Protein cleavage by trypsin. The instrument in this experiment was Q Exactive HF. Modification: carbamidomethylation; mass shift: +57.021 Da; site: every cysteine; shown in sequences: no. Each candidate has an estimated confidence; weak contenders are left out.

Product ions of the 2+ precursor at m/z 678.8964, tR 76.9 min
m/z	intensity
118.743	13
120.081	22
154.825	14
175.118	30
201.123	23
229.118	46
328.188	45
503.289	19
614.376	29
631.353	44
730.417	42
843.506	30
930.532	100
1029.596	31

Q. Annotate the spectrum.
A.
  175.118 y1 +R
  503.289 y5
  631.353 y6 +Q
  730.417 y7 +V
  843.506 y8 +L
  930.532 y9 +S
  1029.596 y10 +V
  229.118 b2 +LD
  328.188 b3 +V
  201.123 a2

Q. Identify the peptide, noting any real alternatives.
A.
- LDVVSLVQGTGIR - 0.99

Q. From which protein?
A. ATP-dependent Clp protease ATP-binding subunit ClpE (clpE, P35594), residues 192 to 204.